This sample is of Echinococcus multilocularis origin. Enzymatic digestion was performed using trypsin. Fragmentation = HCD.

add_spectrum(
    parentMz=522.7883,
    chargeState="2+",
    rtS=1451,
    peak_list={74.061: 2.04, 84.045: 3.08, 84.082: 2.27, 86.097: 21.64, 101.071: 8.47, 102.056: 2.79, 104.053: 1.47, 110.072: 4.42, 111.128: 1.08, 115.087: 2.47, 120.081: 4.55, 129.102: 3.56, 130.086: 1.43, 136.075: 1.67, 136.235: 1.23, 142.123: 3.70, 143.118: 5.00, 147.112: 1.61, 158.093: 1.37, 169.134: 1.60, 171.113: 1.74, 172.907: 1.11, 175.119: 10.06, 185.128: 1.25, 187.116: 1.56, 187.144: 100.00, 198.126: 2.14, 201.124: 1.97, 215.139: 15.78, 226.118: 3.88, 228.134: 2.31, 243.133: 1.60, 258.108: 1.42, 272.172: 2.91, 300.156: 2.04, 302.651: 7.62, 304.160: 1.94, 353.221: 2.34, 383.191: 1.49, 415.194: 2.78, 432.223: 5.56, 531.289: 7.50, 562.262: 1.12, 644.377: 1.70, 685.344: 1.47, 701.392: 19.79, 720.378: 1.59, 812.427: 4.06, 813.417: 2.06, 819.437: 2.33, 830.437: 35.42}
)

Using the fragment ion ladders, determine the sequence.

The uncharged mass of the precursor at m/z 522.7883 (2+) is 1043.562 Da.

The y ladder begins at 19.018 (water plus a proton) and is read from the C-terminus:
y1 175.119: +156.101 = R
y2 304.160: +129.041 = E
y3 432.223: +128.063 = Q
y4 531.289: +99.066 = V
y5 644.377: +113.088 = L/I
y6 701.392: +57.015 = G
y7 830.437: +129.045 = E
The whole peptide (MH+) lies 214.13 above the last y ion, matching a gap that could be L/I + T

What the steps support is [214.13]EGLVQER; they leave the rest open. Each L may be isoleucine.

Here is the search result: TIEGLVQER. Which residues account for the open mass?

214.13 Da is TI, whose residues add up to 214.132.
The whole peptide comes to 1043.561 Da, against 1043.562 measured.

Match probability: 99%
What each peak is:
187.144  a2
830.437  y7
86.097  imm(L/I)
701.392  y6
215.139  b2
175.119  y1
101.071  imm(Q)
531.289  y4
432.223  y3
143.118  internal-GL-CO
812.427  y7-H2O
84.045  imm(E-H2O)
102.056  imm(E)
415.194  y3-NH3
228.134  internal-VQ
813.417  y7-NH3
300.156  internal-IEG
74.061  a1
304.160  y2
171.113  internal-GL
644.377  y5
243.133  internal-IE
383.191  b4-H2O
258.108  internal-QE
158.093  y1-NH3